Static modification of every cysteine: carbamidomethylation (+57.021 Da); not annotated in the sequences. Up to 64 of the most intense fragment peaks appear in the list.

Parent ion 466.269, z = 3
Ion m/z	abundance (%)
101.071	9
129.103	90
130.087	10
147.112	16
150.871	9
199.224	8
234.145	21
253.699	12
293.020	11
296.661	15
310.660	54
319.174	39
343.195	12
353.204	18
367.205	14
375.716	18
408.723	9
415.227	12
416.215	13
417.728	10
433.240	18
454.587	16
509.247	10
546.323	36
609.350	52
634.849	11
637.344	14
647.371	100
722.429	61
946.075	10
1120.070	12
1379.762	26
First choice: KKDHGAITIQASK (very strong)
Modifications: none | Chemical formula: C60H105N19O19 | Theoretical neutral mass: 1395.7834 Da | Explained intensity: 71% | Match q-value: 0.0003 | Organism: Nematostella vectensis | Residues whose order the peaks leave open: D3-A6, Q10-A11
Marked peaks:
147.112  y1 +K
234.145  y2 +S
433.240  y4 +QA
546.323  y5 +I
647.371  y6 +T
634.849  y12 2+
129.103  b2 2+ +KK
637.344  b6
319.174  b6 2+
375.716  b7 2+ +I
130.087  y1-NH3
415.227  y4-H2O
416.215  y4-NH3
310.660  b6-NH3 2+
367.205  b7-NH3 2+
417.728  b8-NH3 2+
609.350  a6
343.195  int(TIQ)
101.071  Imm-Q

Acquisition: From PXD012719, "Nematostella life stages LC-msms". Source organism: Nematostella vectensis. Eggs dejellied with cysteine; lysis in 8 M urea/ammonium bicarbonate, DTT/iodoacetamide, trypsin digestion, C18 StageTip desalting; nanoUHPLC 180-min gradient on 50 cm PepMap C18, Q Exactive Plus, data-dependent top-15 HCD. The digesting enzyme was trypsin. Where isotope peaks gave a fragment's charge, it was converted to its singly charged m/z.